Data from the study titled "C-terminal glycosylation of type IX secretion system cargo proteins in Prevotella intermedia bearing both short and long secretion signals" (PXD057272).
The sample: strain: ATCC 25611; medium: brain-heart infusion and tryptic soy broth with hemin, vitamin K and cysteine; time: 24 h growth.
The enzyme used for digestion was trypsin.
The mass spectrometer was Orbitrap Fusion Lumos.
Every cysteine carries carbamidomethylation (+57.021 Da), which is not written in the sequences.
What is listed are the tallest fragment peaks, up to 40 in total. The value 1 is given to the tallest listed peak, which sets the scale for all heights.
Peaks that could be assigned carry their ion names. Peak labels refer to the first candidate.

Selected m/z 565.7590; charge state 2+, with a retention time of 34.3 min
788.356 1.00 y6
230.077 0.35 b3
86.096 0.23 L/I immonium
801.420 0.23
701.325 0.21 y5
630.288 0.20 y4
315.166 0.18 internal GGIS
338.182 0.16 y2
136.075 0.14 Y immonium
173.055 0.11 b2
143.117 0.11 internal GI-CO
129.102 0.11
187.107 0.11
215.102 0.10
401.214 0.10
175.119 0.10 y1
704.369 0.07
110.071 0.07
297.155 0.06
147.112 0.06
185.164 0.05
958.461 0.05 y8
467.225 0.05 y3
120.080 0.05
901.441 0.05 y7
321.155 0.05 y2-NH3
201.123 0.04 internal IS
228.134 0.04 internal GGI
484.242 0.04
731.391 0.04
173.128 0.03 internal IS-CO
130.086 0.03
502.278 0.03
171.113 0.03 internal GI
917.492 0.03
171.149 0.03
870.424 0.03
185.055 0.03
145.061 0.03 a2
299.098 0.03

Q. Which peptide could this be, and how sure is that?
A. N[+0.9840]GGISAYEYR (prob. 98%)

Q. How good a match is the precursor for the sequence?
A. The calculated m/z comes out at 565.7593, for an error of -0.5 ppm.